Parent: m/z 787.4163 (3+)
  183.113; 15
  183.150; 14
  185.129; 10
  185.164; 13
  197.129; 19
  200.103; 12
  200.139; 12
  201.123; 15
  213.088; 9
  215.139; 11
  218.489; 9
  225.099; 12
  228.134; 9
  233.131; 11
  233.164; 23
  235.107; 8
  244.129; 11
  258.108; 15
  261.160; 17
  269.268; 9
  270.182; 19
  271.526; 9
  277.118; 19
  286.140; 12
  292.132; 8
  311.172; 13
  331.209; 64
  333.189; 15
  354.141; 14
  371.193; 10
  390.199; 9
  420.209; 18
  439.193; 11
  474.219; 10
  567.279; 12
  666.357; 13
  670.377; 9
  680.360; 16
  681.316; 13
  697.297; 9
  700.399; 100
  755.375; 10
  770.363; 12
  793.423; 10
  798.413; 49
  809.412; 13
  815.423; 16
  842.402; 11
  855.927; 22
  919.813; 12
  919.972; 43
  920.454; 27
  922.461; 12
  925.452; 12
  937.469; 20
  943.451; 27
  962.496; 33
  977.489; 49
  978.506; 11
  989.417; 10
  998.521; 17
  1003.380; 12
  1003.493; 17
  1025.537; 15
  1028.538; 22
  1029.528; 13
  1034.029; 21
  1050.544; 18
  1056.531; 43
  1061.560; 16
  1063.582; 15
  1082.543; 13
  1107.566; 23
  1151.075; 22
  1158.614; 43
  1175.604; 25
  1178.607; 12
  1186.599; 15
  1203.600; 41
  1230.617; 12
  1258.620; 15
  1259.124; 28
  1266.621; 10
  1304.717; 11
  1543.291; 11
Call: AGAELIGKEELAQIQELFSGEK [fairly high]
Mods: none; Formula: C104H170N26O36; Share of listed intensity explained: 16%; Backbone bonds with an ion: 10 of 21
Annotated peaks: 962.496 b18-NH3²⁺, 920.454 y8-NH3, 1107.566 b21²⁺, 1034.029 b20-H2O²⁺, 937.469 y8, 420.209 y4, 1050.544 y9, 998.521 b10, 680.360 y6, 809.412 y7, 567.279 y5, 1178.607 y10, 200.103 b3
Probable second peptide in the scan: NLDDRVETLFPVFDPSLVER, 3+, precursor 787.74. Ions: 228.134 b2, 700.399 y6, 815.423 y7, 842.402 b7, 943.451 b8, 1056.531 b9, 1061.560 y9, 1158.614 y10, 1203.600 b10

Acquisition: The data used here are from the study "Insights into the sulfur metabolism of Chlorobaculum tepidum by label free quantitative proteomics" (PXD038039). Organism of origin: Chlorobaculum tepidum TLS. The sample: material: whole cell lysate; time: 40 hours post incubation. The proteins were cleaved with trypsin. The technique used to fragment the peptides was HCD.